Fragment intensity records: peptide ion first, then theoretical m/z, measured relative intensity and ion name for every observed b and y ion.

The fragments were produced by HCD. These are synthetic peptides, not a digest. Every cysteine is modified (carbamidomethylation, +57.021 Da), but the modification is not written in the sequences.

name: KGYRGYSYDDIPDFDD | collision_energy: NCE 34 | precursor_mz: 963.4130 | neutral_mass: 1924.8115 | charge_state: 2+
     peak_mz      rel_int   annotation
      186.12          1.0           b2
      249.07         19.2           y2
      349.19          1.1           b3
      396.14         19.1           y3
      488.24          2.6         b8²⁺
      505.29          5.4           b4
      511.17          3.7           y4
      545.75          6.5         b9²⁺
      562.31          0.8           b5
      603.26         48.2        b10²⁺
      608.22         94.1           y5
      659.81          9.9        b11²⁺
      708.33          2.8        b12²⁺
      721.30          5.1           y6
      725.37          4.2           b6
      765.85          4.3        b13²⁺
      812.40          1.6           b7
      839.38          0.8        b14²⁺
      896.89          0.6        b15²⁺
      975.47          3.4           b8
     1090.50         13.4           b9
     1205.52        100.0          b10
     1318.61         21.1          b11
     1530.69          0.7          b13

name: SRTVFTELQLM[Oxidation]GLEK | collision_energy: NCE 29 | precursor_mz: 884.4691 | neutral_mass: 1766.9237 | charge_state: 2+
     peak_mz      rel_int   annotation
      147.11         77.9           y1
      276.16         46.4           y2
      389.24         15.9           y3
      444.26         14.9           b4
      446.26         56.8           y4
      467.75         18.0         b8²⁺
      531.78         21.0         b9²⁺
      588.32         19.9        b10²⁺
      591.32         19.8           b5
      593.30         38.1           y5
      690.35         20.1        b12²⁺
      692.37         21.7           b6
      706.38         24.4           y6
      712.38         71.9        y12²⁺
      821.42         69.2           b7
      934.50         54.5           b8
      947.52         27.1           y8
     1062.56        100.0           b9
     1175.64         86.7          b10
     1177.61         21.5          y10
     1322.68         31.2          b11
     1324.68         17.3          y11
     1379.70         42.4          b12
     1492.78         32.4          b13
     1621.83         34.2          b14

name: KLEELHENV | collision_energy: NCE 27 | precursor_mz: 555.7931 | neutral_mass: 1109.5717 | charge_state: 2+
     peak_mz      rel_int   annotation
      118.09          4.4           y1
      232.13         27.0           y2
      242.19         10.7           b2
      361.17         11.6           y3
      371.23          7.2           b3
      375.71         11.6         b6²⁺
      440.23         32.0         b7²⁺
      491.75          1.4         y8²⁺
      497.25        100.0         b8²⁺
      500.27          7.6           b4
      611.31         13.2           y5
      613.36         13.3           b5
      740.36         10.0           y6
      750.41         29.8           b6
      869.40         38.3           y7
      879.46         27.3           b7
      982.48         37.2           y8
      993.50          2.9           b8

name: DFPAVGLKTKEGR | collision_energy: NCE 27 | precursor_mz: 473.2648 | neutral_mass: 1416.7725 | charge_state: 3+
     peak_mz      rel_int   annotation
      175.12          0.8           y1
      232.14          2.8           y2
      245.14          0.2         y4²⁺
      263.10          7.1           b2
      295.67          1.2         y5²⁺
      359.71          0.6         y6²⁺
      360.16          0.7           b3
      361.18          1.1           y3
      416.26          0.6         y7²⁺
      431.19          0.6           b4
      444.77          8.3         y8²⁺
      489.28          1.1           y4
      494.30         14.5         y9²⁺
      529.82         16.9        y10²⁺
      578.35        100.0        y11²⁺
      590.33          2.5           y5
      651.88          0.3        y12²⁺
      700.37          0.3           b7
      718.42          1.5           y6
      831.50          0.4           y7
      888.53          1.5           y8
      987.59          0.4           y9
     1058.63          0.1          y10

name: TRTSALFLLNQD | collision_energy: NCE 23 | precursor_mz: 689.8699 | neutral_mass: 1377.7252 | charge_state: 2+
     peak_mz      rel_int   annotation
      134.04          0.6           y1
      258.16          3.2           b2
      262.10         46.8           y2
      315.68          0.3         b6²⁺
      359.20          1.4           b3
      376.15         56.6           y3
      389.22          6.2         b7²⁺
      445.76         28.7         b8²⁺
      489.23         23.1           y4
      502.30         17.1         b9²⁺
      517.27          9.6           b5
      559.32         11.1        b10²⁺
      602.31         18.5           y5
      623.35         36.3        b11²⁺
      630.36         39.0           b6
      749.38          9.9           y6
      777.43         62.5           b7
      890.51         94.2           b8
      933.50          0.5           y8
     1003.59        100.0           b9
     1117.64         41.3          b10
     1121.58          0.6          y10

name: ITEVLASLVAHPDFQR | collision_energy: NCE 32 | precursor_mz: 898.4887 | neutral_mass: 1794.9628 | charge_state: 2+
     peak_mz      rel_int   annotation
      175.12         15.2           y1
      215.14         16.3           b2
      303.18          5.1           y2
      344.18         43.6           b3
      443.25         53.3           b4
      450.25         46.2           y3
      485.25          5.3         y8²⁺
      541.79          3.1         y9²⁺
      556.33         14.6           b5
      585.31         12.2        y10²⁺
      620.83         12.2        y11²⁺
      627.37          9.8           b6
      662.33        100.0           y5
      677.37         17.1        y12²⁺
      714.40         12.8           b7
      726.90         10.0        y13²⁺
      791.42         10.5        y14²⁺
      799.38         69.3           y6
      827.49          7.2           b8
      841.95         12.4        y15²⁺
      870.42         85.2           y7
      926.56          9.7           b9
      969.49         73.2           y8
      997.59          3.2          b10
     1082.57         33.6           y9
     1134.65         10.5          b11
     1169.61         79.9          y10
     1240.64         82.5          y11
     1346.73          4.7          b13
     1353.73         48.8          y12
     1452.80          9.3          y13